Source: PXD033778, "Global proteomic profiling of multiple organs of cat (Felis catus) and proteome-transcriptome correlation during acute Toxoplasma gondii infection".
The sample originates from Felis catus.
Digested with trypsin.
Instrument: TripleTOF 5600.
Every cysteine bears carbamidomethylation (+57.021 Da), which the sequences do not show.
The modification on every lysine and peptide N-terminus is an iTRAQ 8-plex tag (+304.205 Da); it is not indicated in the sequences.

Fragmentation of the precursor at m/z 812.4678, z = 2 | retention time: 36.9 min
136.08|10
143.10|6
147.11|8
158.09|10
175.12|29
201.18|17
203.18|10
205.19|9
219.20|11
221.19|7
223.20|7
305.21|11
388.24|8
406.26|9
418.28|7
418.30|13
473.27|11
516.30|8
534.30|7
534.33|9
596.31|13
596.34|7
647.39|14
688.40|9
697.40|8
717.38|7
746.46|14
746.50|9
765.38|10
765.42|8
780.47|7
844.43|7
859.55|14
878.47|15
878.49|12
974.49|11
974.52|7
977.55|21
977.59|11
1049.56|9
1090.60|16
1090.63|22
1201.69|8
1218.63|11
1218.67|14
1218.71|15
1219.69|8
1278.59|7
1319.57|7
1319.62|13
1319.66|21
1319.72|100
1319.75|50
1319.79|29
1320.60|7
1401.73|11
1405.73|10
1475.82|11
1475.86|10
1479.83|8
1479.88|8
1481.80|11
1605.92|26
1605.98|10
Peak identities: b9-NH3 (1319.72) | y1 (175.12) | y9 (1090.63) | y8 (977.55) | y7 (878.47) | b5 (859.55) | y10 (1218.67) | b4 (746.46) | y4 (473.27) | y6 (765.38) | imm. Y (136.08) | y1-NH3 (158.09) | b2 (534.33) | b1 (406.26) | b2-H2O (516.30)
ID: TQLVLYENALR
ID confidence: 99%
Monoisotopic mass: 1622.9299 Da | Matched intensity: 35% | Backbone bonds with an ion: 7 of 10 | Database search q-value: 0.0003 | Protein match: Formin homology 2 domain containing 1 (FHOD1, A0ABI7W7X1) | Position in protein: 325-335 | Measured neutral mass: 1622.921 Da